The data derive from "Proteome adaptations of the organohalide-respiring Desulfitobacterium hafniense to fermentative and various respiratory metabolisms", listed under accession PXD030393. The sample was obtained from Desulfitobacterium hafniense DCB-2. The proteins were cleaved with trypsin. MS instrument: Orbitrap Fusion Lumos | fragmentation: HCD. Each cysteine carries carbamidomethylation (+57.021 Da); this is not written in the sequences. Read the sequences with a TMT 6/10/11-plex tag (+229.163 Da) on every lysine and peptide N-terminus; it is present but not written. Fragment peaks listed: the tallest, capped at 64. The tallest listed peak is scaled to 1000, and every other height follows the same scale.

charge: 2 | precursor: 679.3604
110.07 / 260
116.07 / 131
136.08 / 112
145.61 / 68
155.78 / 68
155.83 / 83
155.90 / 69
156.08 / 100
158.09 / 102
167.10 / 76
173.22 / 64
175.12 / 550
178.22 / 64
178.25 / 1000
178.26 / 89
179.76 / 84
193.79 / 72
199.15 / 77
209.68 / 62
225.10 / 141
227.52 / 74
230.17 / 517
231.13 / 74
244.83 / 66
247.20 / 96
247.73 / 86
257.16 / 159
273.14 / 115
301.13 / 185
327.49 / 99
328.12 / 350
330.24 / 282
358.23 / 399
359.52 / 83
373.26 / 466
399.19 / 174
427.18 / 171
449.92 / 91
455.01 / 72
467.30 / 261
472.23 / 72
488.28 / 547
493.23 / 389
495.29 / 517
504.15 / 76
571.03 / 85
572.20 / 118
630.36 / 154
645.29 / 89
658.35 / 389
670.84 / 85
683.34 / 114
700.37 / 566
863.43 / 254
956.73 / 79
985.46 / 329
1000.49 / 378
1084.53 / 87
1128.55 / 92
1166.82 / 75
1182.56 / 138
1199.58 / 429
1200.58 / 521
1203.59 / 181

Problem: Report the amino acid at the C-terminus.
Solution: R (arginine).

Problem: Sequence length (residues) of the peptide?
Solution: Residues: 9.

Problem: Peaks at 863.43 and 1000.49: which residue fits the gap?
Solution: Subtraction gives 137.06, which matches the residue mass of histidine (H) (137.06).

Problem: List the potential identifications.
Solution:
1) QHYPDDVVR (confident, 99%)

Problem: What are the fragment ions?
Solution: H immonium 110.07; Y immonium 136.08; y1-NH3 158.09; y1 175.12; internal VV 199.15; cleaved tag 230.17; y2-NH3 257.16; internal HY-CO 273.14; internal HY 301.13; internal PDD 328.12; a1 330.24; b1 358.23; y3 373.26; internal PDDV 427.18; a2 467.30; y4 488.28; b6^2+ 493.23; b2 495.29; a3 630.36; b3 658.35; precursor-NH3^2+ 670.84; y6-NH3 683.34; y6 700.37; y7 863.43; b6 985.46; y8 1000.49; b7 1084.53

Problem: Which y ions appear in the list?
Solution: y1, y3, y4, y6, y7 and y8.

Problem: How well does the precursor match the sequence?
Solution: Computed m/z 679.3567, giving +5.4 ppm error.

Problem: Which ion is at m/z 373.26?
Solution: m/z 373.26, ion y3, the last 3 residues (VVR), charge 1+.

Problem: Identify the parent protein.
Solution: Acetyl-CoA carboxylase, biotin carboxyl carrier protein (Dhaf_3508, B8FQ65), residues 91 to 99.